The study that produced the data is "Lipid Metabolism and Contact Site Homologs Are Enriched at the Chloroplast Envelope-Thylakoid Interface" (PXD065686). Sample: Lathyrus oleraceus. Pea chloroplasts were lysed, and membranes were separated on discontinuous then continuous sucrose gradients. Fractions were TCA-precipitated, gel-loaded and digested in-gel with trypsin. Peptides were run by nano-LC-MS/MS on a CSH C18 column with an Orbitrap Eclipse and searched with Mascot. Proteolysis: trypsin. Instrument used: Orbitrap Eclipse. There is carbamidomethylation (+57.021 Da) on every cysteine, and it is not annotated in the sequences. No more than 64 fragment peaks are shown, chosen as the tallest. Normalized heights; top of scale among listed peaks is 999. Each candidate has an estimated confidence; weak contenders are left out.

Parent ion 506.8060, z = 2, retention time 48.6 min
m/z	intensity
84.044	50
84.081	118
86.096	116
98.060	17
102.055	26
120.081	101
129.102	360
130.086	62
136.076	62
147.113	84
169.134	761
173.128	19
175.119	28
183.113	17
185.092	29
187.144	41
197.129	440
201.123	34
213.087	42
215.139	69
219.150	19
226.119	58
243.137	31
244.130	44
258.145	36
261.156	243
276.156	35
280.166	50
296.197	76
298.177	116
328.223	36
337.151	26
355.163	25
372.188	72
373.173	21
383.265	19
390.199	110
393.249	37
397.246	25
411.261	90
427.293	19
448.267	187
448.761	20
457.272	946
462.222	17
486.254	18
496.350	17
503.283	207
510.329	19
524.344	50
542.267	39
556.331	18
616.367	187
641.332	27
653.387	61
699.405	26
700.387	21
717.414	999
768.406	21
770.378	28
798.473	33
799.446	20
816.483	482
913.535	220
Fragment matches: 84.04 imm E-H2O, 84.08 imm K-NH3, 86.10 imm L/I, 102.06 imm E, 129.10 y1-H2O, 130.09 y1-NH3, 147.11 y1, 169.13 a2, 173.13 internal VT-CO, 183.11 internal VT-H2O, 187.14 internal TL-CO, 197.13 b2, 201.12 internal VT, 215.14 internal TL, 243.14 y4-H2O++, 244.13 y2-NH3, 261.16 y2, 280.17 internal PVT-H2O, 296.20 b3, 298.18 internal PVT, 328.22 internal TLL, 372.19 y3-H2O, 373.17 y3-NH3, 390.20 y3, 397.25 b4, 411.26 internal PVTL, 427.29 internal VTLL, 448.27 y8-H2O++, 448.76 y8-NH3++, 457.27 y8++, 486.25 y4-NH3, 503.28 y4, 510.33 b5, 524.34 internal PVTLL, 616.37 y5, 653.39 internal PVTLLE, 699.41 y6-H2O, 700.39 y6-NH3, 717.41 y6, 798.47 y7-H2O, 816.48 y7, 913.54 y8
Candidates, best first:
- VPVTLLENK [0.99]
Elemental formula: C46H81N11O14
Monoisotopic mass: 1011.5964 Da
Precursor error: +1.0 ppm
Intensity explained: 90%
Bond coverage: 8 of 8
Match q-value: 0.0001
Order not shown by the fragments: none